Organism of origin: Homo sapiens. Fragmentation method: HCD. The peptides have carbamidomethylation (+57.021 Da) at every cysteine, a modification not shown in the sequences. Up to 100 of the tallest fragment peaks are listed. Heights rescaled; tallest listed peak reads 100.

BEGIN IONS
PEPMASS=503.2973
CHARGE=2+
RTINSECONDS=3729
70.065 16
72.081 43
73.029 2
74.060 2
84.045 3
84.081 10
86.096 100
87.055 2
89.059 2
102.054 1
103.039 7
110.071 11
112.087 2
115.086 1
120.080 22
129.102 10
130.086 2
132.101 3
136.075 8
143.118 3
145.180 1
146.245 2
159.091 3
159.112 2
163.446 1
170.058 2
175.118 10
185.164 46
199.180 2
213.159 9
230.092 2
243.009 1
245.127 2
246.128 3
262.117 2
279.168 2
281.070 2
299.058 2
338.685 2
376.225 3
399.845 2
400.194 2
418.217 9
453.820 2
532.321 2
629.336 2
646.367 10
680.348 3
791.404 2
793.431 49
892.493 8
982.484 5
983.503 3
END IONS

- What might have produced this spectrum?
  LVFNRPFL, probability 99%

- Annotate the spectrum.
  132.101 is y1; 279.168 is y2; 376.225 is y3; 532.321 is y4; 646.367 is y5; 793.431 is y6; 892.493 is y7; 213.159 is b2; 629.336 is y5-NH3; 185.164 is a2; 245.127 is int(PF); 262.117 is int(FN); 418.217 is int(FNR); 70.065 is imm(P); 72.081 is imm(V); 86.096 is imm(L/I); 87.055 is imm(N); 112.087 is imm(R-NH3); 120.080 is imm(F)

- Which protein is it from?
  Plasma serine protease inhibitor (SERPINA5, P05154), residues 382 to 389.

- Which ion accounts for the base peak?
  Identity of m/z 86.096: imm(L/I) - the immonium ion of leucine or isoleucine.